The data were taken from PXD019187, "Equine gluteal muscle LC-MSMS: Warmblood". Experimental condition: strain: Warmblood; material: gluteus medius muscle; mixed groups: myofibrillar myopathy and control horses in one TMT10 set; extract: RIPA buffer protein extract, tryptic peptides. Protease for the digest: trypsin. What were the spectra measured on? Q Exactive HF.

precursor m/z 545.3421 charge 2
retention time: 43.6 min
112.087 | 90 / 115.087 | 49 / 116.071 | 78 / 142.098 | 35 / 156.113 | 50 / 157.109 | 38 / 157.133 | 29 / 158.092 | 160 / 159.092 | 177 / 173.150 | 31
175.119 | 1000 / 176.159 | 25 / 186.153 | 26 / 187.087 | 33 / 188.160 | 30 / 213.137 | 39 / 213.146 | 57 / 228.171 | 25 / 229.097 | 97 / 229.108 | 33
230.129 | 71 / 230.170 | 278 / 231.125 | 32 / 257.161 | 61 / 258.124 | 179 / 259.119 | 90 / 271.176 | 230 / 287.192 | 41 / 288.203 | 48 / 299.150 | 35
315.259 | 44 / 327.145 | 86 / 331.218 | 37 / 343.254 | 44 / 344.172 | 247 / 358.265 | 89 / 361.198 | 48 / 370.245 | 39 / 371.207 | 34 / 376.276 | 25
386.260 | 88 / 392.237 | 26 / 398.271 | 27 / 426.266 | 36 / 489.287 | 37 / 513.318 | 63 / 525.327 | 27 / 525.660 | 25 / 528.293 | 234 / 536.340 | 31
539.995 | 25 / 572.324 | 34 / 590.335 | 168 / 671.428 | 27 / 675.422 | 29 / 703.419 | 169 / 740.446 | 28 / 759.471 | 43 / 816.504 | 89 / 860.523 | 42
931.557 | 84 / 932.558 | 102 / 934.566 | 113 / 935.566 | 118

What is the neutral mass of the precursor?
Applying (m/z − 1.00728) × 2 yields 1088.670 Da.

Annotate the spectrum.
y1 +R	175.119
y7	759.471
b1 +[TMT6plex]-T	331.218
b3 +SA	489.287
b4 +T	590.335
b5 +L	703.419
b6 +I	816.504
y1-H2O	157.109
y1-NH3	158.092
y2-NH3	257.161
y3-NH3	370.245
b4-H2O	572.324
a5	675.422
precursor-H2O²⁺	536.340
imm. R-NH3	112.087
intact tag	230.170

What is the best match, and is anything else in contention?
[TMT6plex]-TSATLIVR [almost certain, 99%]

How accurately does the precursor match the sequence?
Theoretical m/z = 545.3451, thus error = -5.5 ppm.